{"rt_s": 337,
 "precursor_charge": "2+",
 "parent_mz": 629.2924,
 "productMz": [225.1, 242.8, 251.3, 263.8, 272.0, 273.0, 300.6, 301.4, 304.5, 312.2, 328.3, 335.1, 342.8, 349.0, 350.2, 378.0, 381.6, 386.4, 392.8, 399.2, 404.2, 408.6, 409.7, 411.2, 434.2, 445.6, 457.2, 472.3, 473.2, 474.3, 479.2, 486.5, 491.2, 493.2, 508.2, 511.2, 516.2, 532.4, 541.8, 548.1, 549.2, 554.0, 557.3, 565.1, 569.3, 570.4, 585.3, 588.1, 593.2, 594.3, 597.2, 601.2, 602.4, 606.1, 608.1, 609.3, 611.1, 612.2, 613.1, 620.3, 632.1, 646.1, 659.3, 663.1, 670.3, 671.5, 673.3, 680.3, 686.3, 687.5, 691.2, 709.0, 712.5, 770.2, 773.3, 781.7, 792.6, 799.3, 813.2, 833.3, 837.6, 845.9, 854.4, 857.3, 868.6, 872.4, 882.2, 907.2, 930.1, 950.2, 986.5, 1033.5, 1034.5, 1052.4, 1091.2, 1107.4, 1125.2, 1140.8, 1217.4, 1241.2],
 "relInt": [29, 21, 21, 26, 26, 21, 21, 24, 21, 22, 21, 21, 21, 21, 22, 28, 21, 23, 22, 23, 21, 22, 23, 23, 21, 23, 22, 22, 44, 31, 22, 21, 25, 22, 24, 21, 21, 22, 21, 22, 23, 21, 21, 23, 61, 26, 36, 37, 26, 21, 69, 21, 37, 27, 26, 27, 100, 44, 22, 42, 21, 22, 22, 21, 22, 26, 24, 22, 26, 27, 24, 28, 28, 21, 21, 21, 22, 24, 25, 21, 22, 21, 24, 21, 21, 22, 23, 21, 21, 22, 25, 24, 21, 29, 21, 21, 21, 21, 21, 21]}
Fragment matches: y2 +PR at 272.0 | y4 +YN at 549.2 | y5 +H at 686.3 | y6 +I at 799.3 | y8 +SM(+15.99) at 1033.5 | b2 +SH at 225.1 | b3 +S at 312.2 | b7 at 872.4 | b8 +N at 986.5 | b5-H2O at 554.0 | b6-H2O at 691.2 | prec-H2O^2+ at 620.3
Best match: SHSM(+15.99)IHYNPR, probability 0.80 or none of these, probability 0.20

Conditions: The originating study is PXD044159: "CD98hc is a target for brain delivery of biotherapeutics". Organism(s): Homo sapiens. The digest was prepared with trypsin. Mass spectrometer: Orbitrap Fusion. Fragmentation method: CID. Low-resolution MS/MS; allow 0.5 m/z on fragment masses.